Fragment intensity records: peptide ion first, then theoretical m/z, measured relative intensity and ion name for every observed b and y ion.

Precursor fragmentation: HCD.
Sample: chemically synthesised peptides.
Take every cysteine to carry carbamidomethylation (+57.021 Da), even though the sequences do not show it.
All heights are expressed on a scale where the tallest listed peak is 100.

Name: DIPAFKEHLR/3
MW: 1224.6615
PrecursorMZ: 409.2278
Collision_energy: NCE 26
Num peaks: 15
175.119 3 y1
213.135 1 y3^2
229.118 8 b2
277.656 1 y4^2
288.203 2 y2
326.171 1 b3
341.703 2 y5^2
415.238 12 y6^2
425.262 3 y3
450.756 17 y7^2
499.283 100 y8^2
554.305 5 y4
682.399 3 y5
829.468 5 y6
900.505 2 y7

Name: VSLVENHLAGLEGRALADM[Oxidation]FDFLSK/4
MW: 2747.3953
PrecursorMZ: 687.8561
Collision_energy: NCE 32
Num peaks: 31
147.113 27 y1
187.108 77 b2
234.145 79 y2
300.192 20 b3
347.229 21 y3
399.260 4 b4
452.218 12 y7^2
494.297 40 y4
609.324 9 y5
703.026 18 y19^3
738.402 3 b14^2
741.041 16 y20^3
743.872 23 y13^2
756.393 12 y6
779.405 9 b7
784.055 30 y21^3
808.393 17 y14^2
817.078 89 y22^3
830.462 10 b16^2
854.772 81 y23^3
864.935 7 y15^2
883.783 100 y24^3
893.446 38 y16^2
903.428 12 y7
923.495 4 b18^2
928.964 66 y17^2
985.506 39 y18^2
1054.036 16 y19^2
1111.057 6 y20^2
1175.578 13 y21^2
1225.113 5 y22^2

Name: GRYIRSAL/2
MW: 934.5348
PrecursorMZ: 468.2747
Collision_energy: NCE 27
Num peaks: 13
132.102 38 y1
203.139 12 y2
214.130 25 b2
290.171 5 y3
323.693 40 b5^2
361.713 5 y6^2
367.209 28 b6^2
377.193 9 b3
402.727 30 b7^2
446.272 20 y4
490.277 8 b4
559.356 23 y5
722.420 100 y6

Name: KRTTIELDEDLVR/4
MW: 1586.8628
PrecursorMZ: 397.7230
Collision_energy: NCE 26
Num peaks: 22
137.597 1 y2^2
175.119 40 y1
194.139 7 y3^2
251.653 2 y4^2
274.187 100 y2
285.203 2 b2
300.695 5 b5^2
365.216 26 b6^2
387.271 58 y3
421.758 27 b7^2
479.272 85 b8^2
487.299 1 b4
502.298 45 y4
543.793 21 b9^2
600.383 9 b5
601.307 46 b10^2
601.817 26 y10^2
631.341 8 y5
729.425 16 b6
746.368 1 y6
842.509 4 b7
957.536 3 b8

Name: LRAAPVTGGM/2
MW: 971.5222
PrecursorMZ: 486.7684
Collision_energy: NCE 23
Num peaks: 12
150.058 88 y1
207.080 70 y2
264.101 52 y3
270.192 3 b2
355.221 10 b7^2
365.149 61 y4
383.732 17 b8^2
561.270 31 y6
608.388 100 b6
709.436 99 b7
766.457 60 b8
823.478 94 b9

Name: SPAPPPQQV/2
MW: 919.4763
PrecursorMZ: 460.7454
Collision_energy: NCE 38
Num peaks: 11
118.086 29 y1
185.092 45 b2
246.145 12 y2
256.129 36 b3
353.182 88 b4
450.235 100 b5
471.256 5 y4
547.287 19 b6
568.309 20 y5
665.362 8 y6
675.346 11 b7